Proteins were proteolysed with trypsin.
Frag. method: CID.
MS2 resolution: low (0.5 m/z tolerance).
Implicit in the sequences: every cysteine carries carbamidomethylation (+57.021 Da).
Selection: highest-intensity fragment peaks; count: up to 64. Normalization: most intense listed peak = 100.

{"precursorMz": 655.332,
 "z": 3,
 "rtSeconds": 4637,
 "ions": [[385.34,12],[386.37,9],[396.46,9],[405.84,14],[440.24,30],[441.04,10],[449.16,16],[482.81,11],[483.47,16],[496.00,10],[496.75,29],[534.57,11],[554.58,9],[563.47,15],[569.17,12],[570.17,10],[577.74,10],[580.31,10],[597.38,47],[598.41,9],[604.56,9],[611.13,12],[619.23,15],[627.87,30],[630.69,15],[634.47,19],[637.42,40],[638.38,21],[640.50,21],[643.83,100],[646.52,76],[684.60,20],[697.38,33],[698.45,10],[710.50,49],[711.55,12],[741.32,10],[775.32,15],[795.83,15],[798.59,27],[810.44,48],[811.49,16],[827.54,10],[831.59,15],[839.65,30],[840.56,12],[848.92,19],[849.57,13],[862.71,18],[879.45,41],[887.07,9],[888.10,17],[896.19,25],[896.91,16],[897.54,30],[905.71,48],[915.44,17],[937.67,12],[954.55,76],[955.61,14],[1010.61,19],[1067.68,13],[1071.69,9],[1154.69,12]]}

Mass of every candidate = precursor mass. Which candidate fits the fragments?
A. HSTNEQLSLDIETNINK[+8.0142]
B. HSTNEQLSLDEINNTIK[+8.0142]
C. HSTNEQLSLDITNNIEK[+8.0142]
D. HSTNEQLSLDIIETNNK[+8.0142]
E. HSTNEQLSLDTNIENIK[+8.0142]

Which one? B, HSTNEQLSLDEINNTIK[+8.0142]. Match counts for b and y ions: 21 for A, 25 for B, 19 for C, 19 for D and 19 for E.

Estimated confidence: confident
Fragment assignments:
y(8)+: 954.55
y(6)+: 710.50
b(7)+: 810.44
b(16)++: 905.71
y(5)+: 597.38
b(8)-H2O+: 879.45
b(6)+: 697.38
b(4)+: 440.24
b(8)+: 897.54
b(11)++: 627.87
y(7)+: 839.65
b(14)++: 798.59
b(12)++: 684.60
b(15)++: 848.92
b(9)+: 1010.61
y(11)++: 634.47
y(4)+: 483.47
b(7)+ iso1: 811.49
b(10)++: 563.47
b(7)++: 405.84
y(8)+ iso1: 955.61
y(9)+: 1067.68
y(10)+: 1154.69
y(6)+ iso1: 711.55
y(7)+ iso1: 840.56
y(9)++: 534.57
b(13)++: 741.32
b(4)+ iso1: 441.04
y(5)+ iso1: 598.41